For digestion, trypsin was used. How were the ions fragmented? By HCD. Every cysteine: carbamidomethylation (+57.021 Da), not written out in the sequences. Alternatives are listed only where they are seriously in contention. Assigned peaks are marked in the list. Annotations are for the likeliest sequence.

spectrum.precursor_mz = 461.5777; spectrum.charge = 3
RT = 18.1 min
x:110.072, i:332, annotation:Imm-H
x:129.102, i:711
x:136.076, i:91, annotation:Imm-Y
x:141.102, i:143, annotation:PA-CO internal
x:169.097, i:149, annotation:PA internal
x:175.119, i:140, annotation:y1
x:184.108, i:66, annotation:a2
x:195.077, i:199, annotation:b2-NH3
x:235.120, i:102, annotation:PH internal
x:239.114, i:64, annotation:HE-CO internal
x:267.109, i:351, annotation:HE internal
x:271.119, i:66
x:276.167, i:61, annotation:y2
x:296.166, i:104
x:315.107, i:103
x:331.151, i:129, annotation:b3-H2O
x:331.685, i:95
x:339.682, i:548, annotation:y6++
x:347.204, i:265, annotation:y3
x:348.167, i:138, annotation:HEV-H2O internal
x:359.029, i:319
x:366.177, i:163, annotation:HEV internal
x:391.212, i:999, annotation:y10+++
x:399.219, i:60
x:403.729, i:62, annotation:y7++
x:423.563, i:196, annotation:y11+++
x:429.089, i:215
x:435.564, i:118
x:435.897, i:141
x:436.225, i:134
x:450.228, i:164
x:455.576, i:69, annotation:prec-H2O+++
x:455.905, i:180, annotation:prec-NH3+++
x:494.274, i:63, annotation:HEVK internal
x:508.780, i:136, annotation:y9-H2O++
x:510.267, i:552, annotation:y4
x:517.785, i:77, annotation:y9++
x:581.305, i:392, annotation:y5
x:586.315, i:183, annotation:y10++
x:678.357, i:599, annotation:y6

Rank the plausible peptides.
#1 NPHEVKPAYATR [very high]